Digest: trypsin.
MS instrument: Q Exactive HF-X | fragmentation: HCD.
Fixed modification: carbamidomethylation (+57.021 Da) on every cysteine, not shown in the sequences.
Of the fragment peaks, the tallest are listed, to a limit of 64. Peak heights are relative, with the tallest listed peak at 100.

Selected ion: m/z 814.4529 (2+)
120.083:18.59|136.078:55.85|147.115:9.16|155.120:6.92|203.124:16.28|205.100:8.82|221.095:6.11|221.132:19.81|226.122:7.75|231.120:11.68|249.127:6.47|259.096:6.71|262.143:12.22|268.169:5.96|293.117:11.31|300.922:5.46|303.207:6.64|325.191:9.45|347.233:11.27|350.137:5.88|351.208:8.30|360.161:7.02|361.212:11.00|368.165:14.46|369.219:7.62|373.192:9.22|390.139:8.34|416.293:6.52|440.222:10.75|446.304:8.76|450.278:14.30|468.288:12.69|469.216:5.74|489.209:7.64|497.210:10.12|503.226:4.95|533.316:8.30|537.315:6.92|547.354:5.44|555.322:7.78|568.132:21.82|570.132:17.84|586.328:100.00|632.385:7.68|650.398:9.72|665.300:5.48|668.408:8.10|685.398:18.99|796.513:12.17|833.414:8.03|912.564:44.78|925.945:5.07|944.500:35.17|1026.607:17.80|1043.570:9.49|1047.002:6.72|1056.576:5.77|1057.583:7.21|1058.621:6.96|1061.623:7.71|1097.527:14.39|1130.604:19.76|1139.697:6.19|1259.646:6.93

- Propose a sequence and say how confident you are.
  VMEELNPNATIIGVK
Chance of being right: 99%

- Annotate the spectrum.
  [(912.564, "y9"), (1026.607, "y10"), (203.124, "a2"), (231.120, "b2"), (147.115, "y1"), (489.209, "b4"), (360.161, "b3"), (303.207, "y3"), (416.293, "y4"), (1139.697, "y11")]

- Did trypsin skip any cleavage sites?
  None were missed.

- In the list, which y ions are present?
  y1, y3, y4, y9, y10 and y11.